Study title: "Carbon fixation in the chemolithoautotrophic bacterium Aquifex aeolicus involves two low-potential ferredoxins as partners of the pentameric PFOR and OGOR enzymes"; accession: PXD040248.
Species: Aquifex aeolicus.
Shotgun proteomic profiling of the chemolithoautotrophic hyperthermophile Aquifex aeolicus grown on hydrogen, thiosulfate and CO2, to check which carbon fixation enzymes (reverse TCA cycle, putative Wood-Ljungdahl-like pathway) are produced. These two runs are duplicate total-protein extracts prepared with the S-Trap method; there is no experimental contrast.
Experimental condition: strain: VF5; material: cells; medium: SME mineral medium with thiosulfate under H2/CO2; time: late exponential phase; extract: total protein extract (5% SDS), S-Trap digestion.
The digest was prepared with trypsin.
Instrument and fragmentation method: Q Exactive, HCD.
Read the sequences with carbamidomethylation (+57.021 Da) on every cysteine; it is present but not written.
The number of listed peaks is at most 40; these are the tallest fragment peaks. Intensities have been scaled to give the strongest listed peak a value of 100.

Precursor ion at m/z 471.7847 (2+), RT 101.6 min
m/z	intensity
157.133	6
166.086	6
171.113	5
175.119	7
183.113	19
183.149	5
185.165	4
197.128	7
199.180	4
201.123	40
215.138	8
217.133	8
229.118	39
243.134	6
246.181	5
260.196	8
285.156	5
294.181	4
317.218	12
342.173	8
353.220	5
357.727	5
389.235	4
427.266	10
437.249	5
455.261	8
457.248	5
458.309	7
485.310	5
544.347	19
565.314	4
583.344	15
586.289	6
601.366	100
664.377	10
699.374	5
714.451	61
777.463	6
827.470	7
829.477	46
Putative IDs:
#1 LDIGGGLGIK 0.99
Modified residues: none
Matched intensity: 63%
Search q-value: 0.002
Protein: Diaminopimelate decarboxylase (lysA, O67262)
Taxon: Aquifex aeolicus
Cleavage: one end was not made by the enzyme
Order taken from the database: G5-L7, I9-K10
Fragment annotation: 171.113 IG internal | 201.123 a2 | 229.118 b2 | 260.196 y2 | 285.156 IGGG internal | 317.218 y3 | 357.727 y8++ | 544.347 y6 | 601.366 y7 | 714.451 y8 | 829.477 y9